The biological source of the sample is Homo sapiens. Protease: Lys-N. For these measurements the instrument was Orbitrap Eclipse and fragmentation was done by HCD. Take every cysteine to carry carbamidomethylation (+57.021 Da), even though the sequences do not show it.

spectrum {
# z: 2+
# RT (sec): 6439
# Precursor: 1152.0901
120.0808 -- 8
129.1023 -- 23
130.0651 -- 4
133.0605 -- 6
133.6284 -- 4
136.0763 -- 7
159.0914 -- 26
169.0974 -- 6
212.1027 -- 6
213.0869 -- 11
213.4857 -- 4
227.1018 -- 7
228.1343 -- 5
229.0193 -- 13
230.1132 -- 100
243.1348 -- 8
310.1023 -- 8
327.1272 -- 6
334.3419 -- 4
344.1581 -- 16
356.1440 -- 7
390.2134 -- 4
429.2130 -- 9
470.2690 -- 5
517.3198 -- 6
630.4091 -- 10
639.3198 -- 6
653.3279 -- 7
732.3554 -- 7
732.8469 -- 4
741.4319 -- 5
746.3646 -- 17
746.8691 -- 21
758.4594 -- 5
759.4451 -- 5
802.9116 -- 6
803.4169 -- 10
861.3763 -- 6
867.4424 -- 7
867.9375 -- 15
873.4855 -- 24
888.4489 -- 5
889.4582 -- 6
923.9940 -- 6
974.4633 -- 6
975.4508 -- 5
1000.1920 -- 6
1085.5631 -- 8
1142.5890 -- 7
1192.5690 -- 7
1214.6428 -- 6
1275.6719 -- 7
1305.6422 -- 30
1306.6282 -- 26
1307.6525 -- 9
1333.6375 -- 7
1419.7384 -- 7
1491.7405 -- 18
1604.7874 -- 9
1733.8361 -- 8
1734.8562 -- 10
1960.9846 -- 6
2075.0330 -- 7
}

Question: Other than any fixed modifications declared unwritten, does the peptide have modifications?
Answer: No, none.

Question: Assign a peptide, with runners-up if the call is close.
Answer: KGLAFIQDPDGYWIEILNPN [99%]

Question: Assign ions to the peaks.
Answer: 133.0605: y1; 230.1132: y2; 344.1581: y3; 1333.6375: y11; 517.3198: b5; 630.4091: b6; 758.4594: b7; 873.4855: b8; 1085.5631: b10; 1142.5890: b11; 1305.6422: b12; 653.3279: b12++; 1491.7405: b13; 746.3646: b13++; 1604.7874: b14; 802.9116: b14++; 1733.8361: b15; 867.4424: b15++; 212.1027: y2-H2O; 213.0869: y2-NH3; 327.1272: y3-NH3; 169.0974: b2-NH3; 741.4319: b7-NH3; 228.1343: int. LN; 243.1348: int. IE; 429.2130: int. WIE; 120.0808: Imm-F; 136.0763: Imm-Y; 159.0914: Imm-W; 746.8691: b13++ M+1; 803.4169: b14++ M+1; 867.9375: b15++ M+1